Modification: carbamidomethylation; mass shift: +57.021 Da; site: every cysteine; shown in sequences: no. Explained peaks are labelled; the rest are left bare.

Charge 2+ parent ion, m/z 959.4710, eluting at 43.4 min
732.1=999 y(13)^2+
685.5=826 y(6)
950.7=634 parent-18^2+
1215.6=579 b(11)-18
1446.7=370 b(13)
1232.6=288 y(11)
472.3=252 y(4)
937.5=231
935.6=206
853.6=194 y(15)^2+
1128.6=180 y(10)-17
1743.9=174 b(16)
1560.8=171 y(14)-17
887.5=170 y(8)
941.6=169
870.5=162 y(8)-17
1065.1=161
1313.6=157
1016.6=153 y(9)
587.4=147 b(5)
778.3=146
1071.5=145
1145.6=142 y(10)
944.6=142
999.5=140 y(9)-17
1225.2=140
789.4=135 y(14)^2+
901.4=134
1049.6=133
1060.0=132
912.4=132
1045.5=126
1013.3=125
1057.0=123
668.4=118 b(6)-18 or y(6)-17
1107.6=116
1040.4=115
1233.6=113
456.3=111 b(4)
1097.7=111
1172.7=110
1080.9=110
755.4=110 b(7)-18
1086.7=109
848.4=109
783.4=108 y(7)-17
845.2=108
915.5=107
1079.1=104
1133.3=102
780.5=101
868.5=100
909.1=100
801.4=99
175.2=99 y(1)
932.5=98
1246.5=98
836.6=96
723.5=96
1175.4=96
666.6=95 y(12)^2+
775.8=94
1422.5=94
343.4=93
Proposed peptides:
  VLQDMVSEESDGRPVTR, 99%
Formula: C78H132N24O30S | Monoisotopic mass: 1916.9262 Da | Mass error: +0.7 ppm | Matched intensity: 57% | Bonds covered: 11 of 16 | Protein match: PDZ and LIM domain protein 3 (PDLIM3, A0A6J0UD35) | Location: 255-271 | Organism: Pogona vitticeps | Precursor neutral mass: 1916.927 Da | Order not shown by the fragments: V1-L2, S10-D11, G12-R13, P14-T16

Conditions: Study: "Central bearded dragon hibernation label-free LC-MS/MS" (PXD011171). Sample origin: Pogona vitticeps. Digest: trypsin. Spectra from Orbitrap Fusion Lumos. The fragment scans are low resolution (about ±0.5 m/z).